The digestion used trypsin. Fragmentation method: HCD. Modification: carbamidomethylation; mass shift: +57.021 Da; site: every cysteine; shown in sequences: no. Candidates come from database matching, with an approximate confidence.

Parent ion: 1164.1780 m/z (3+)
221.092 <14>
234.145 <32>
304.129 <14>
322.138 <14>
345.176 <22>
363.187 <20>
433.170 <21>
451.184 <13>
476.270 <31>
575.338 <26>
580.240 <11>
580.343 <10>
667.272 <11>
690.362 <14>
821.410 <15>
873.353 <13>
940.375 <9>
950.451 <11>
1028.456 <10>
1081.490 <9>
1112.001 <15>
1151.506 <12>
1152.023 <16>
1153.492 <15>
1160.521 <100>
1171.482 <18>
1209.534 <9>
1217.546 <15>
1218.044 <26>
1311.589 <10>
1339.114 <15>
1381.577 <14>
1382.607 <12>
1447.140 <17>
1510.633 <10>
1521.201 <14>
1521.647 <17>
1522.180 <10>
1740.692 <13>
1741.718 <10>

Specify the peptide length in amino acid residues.
Residue count: 32.

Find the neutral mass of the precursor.
3489.512 Da [(m/z − 1.00728) × 3].

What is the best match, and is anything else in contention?
YGTEFSEGSVNPPASVKDDEGNEMEMDVIESK 0.98

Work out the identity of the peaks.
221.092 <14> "b(2)"
234.145 <32> "y(2)"
304.129 <14> "b(3)-H2O"
322.138 <14> "b(3)"
345.176 <22> "y(3)-H2O"
363.187 <20> "y(3)"
433.170 <21> "b(4)-H2O"
451.184 <13> "b(4)"
476.270 <31> "y(4)"
575.338 <26> "y(5)"
580.240 <11> "b(5)-H2O"
580.343 <10> "int PPASVK"
667.272 <11> "b(6)-H2O"
690.362 <14> "y(6)"
821.410 <15> "y(7)"
873.353 <13> "n/a"
940.375 <9> "b(9)-H2O"
950.451 <11> "y(8)"
1028.456 <10> "n/a"
1081.490 <9> "y(9)"
1112.001 <15> "y(20)^2"
1151.506 <12> "y(21)-H2O^2"
1152.023 <16> "y(21)-NH3^2"
1153.492 <15> "b(11)-H2O"
1160.521 <100> "y(21)^2"
1171.482 <18> "b(11)"
1209.534 <9> "n/a"
1217.546 <15> "y(22)^2"
1218.044 <26> "y(22)^2+i"
1311.589 <10> "n/a"
1339.114 <15> "y(25)^2"
1381.577 <14> "y(12)"
1382.607 <12> "n/a"
1447.140 <17> "y(27)^2"
1510.633 <10> "y(13)"
1521.201 <14> "n/a"
1521.647 <17> "n/a"
1522.180 <10> "n/a"
1740.692 <13> "y(15)"
1741.718 <10> "n/a"

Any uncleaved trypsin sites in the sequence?
n = 1; after K17.

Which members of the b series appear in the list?
b2, b3, b4 and b11.

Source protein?
Uncharacterized protein (B9G79_07195, A0A1Z3N7B4, Bdellovibrio bacteriovorus), residues 118 to 149.

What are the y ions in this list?
y2, y3, y4, y5, y6, y7, y8, y9, y12, y13, y15, y20, y21, y22, y25 and y27.